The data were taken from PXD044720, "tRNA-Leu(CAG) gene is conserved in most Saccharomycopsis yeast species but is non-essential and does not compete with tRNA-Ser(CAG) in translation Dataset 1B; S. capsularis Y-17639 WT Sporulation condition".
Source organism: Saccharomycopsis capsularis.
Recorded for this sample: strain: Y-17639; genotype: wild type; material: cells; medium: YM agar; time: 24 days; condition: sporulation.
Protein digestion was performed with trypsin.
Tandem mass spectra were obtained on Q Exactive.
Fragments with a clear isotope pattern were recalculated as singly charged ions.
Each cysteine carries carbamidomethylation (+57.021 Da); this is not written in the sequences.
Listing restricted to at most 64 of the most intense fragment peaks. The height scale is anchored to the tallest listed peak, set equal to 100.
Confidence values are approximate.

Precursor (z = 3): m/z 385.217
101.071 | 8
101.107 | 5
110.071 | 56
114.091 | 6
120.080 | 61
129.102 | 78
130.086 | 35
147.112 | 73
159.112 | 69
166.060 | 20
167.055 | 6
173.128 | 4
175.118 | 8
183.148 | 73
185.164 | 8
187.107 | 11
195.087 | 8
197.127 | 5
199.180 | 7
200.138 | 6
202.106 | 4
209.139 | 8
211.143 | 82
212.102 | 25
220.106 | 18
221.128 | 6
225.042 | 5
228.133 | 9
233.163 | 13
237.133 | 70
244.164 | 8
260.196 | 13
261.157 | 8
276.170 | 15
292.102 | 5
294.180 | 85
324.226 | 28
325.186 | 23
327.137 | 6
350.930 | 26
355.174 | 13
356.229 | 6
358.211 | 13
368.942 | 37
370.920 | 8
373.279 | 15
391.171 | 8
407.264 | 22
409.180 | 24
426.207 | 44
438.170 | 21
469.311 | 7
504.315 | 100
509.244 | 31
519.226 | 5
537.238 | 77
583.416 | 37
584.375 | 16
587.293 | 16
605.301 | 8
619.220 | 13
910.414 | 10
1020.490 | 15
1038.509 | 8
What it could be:
1. VHGDQLPLFK (confidence 0.99)
Elemental formula: C54H84N14O14
Calculated mass: 1152.6291 Da
Bonds covered: 7 of 9
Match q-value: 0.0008
Peaks accounted for: immonium Q at 101.071, immonium K at 101.107, immonium H at 110.071, immonium F at 120.080, y1-H2O at 129.102, y1-NH3 at 130.086, y1 at 147.112, int LP-CO at 183.148, int HG at 195.087, a2 at 209.139, int LP at 211.143, int LF-CO at 233.163, b2 at 237.133, int LF at 261.157, y2-H2O at 276.170, y2 at 294.180, int LPL at 324.226, int PLF at 358.211, b4-H2O at 391.171, y3 at 407.264, b4 at 409.180, int HGDQ at 438.170, y4 at 504.315, a5 at 509.244, b5-H2O at 519.226, b5 at 537.238